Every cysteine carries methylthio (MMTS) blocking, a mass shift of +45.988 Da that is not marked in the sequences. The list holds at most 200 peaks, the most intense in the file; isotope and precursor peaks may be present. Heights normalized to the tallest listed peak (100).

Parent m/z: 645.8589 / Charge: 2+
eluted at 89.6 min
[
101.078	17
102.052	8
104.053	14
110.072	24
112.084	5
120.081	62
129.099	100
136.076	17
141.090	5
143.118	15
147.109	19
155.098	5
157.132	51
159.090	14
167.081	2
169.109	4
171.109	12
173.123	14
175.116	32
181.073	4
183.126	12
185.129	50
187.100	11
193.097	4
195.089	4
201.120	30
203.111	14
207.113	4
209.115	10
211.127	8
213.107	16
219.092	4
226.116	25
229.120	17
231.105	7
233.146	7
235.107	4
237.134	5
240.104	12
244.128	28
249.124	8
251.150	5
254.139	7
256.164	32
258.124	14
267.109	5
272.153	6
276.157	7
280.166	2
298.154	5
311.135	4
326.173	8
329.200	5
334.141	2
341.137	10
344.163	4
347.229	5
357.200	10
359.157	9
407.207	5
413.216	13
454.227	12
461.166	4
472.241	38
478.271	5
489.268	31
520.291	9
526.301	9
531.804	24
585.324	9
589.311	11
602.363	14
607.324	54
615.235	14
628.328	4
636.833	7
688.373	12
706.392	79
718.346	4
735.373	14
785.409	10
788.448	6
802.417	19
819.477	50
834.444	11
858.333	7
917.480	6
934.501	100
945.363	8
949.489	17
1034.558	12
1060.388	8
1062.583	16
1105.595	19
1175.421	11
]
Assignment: LDKDIVSLMTR
Probability correct: 0.99
Molecular formula: C55H99N15O18S; Monoisotopic mass: 1289.7013 Da; Intensity explained: 34%; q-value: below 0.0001; Source protein: DNA topoisomerase 2-beta (TOP2B, O42131); Location: 257-267; Protein's organism: Gallus gallus; Observed mass: 1289.703 Da; Residues the ladder does not order: M9-T10
Labelled peaks: 104.053 = immonium M | 175.116 = y1 | 201.120 = a2 | 229.120 = b2 | 359.157 = internal-DKD | 407.207 = y3 | 454.227 = b4-H2O | 472.241 = b4 | 520.291 = y4 | 531.804 = y9++ | 585.324 = b5 | 589.311 = y10++ | 607.324 = y5 | 688.373 = y6-H2O | 706.392 = y6 | 819.477 = y7 | 917.480 = y8-NH3 | 934.501 = y8

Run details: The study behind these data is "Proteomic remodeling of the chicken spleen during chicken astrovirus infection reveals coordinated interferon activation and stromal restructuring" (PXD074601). Taxon: Gallus gallus. Experimental condition: strain: specific-pathogen-free White Leghorn; material: spleen; time: 4 days post-infection. The sample was digested using trypsin. Mass spectrometer: Q Exactive.